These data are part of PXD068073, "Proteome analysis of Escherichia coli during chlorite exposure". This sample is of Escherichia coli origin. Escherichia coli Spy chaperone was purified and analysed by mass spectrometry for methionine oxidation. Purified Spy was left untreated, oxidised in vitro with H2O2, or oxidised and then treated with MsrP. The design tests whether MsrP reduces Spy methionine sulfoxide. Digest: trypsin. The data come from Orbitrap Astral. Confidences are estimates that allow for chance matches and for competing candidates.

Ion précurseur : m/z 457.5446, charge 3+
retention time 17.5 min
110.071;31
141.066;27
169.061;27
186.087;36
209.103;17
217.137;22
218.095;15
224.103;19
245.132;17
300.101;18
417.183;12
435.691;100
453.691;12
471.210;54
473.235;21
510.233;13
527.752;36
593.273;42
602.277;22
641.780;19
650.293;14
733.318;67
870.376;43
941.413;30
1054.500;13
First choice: ANMLAHMETQN(-nh3)K [40%]; or ANMLAHMETQ(-nh3)NK [35%]
Labelled peaks, assuming the first: 473.235 y4 | 602.277 y5 | 733.318 y6 | 870.376 y7 | 435.691 y7^2+ | 941.413 y8 | 471.210 y8^2+ | 1054.500 y9 | 527.752 y9^2+ | 593.273 y10^2+ | 650.293 y11^2+ | 186.087 b2 | 641.780 y11-NH3^2+ | 169.061 b2-NH3 | 300.101 b3-NH3 | 209.103 AH internal | 217.137 ML-CO internal | 245.132 ML internal | 110.071 Imm-H